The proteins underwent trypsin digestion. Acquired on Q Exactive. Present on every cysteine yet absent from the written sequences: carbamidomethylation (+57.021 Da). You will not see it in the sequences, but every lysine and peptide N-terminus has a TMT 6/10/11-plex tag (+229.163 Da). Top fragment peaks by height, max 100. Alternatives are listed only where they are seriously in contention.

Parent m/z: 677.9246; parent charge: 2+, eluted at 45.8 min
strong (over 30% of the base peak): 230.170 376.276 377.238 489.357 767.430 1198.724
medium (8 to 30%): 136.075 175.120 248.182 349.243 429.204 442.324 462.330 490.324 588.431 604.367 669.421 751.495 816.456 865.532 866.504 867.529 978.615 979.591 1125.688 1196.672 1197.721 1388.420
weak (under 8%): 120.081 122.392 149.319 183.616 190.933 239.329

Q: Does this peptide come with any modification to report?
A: No.

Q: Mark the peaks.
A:
- y1, 376.276
- y2, 489.357
- y3, 588.431
- y4, 751.495
- y5, 865.532
- y6, 978.615
- b1, 377.238
- b2, 490.324
- b3, 604.367
- b4, 767.430
- b5, 866.504
- b6, 979.591
- a1, 349.243
- a2, 462.330
- prec-NH3++, 669.421
- immonium F, 120.081
- immonium Y, 136.075
- cleaved tag, 230.170

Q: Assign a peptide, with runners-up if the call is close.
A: FINYVIK (99%)